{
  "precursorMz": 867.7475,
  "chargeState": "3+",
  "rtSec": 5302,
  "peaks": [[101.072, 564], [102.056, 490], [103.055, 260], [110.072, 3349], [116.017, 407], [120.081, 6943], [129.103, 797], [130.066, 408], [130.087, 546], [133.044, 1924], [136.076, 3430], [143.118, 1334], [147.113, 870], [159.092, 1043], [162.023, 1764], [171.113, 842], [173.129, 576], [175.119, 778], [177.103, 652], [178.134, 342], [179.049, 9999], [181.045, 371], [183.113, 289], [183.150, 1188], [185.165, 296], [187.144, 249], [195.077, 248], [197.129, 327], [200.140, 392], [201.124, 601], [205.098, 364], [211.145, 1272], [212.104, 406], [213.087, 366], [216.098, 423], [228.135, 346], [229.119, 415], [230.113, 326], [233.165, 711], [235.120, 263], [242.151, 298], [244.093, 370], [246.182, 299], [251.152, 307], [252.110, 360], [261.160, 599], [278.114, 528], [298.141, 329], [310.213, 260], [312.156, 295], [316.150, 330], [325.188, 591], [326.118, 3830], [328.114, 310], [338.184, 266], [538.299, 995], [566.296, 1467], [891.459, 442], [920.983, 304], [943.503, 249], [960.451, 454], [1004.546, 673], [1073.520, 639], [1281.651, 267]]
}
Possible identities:
1. LDSLHPDLIYNVSWNHNGSLFC[+57.0215] (90%)
PTMs: carbamidomethylation on C22; Calculated mass: 2600.2118 Da; Explained intensity: 65%; Cleavages seen: 8 of 21; Organism: Homo sapiens; Measured neutral mass: 2600.221 Da; Cleavage: one end was not made by the enzyme; Stretches of unproven order: L1-D2, L4-H5, P6-L8, Y10-N11, V12-L20
Matched peaks:
mz,ion
110.07,H immonium
120.08,F immonium
133.04,C(cam) immonium
136.08,Y immonium
159.09,W immonium
179.05,y1
201.12,a2
213.09,internal PD
229.12,b2
233.17,internal LF-CO
235.12,internal HP
251.15,internal LH
252.11,internal NH
261.16,internal LF
278.11,internal YN
298.14,b3-H2O
316.15,b3
326.12,y2
338.18,internal SLH
538.30,a5
566.30,b5
891.46,b8
1004.55,b9
1281.65,b11

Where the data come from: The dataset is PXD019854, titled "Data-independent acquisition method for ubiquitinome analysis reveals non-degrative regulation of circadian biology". In terms of species, the sample is from Homo sapiens. Conditions of this sample: strain: U2OS; material: cells; treatment: MG132 (proteasome inhibitor); dose: 10 µM; time: 4 h; medium: DMEM with 10% fetal bovine serum; extract: diGly (K-ε-GG) antibody enrichment; fraction: pool P1. Peptides were produced with trypsin as the protease. Setup: Q Exactive, HCD.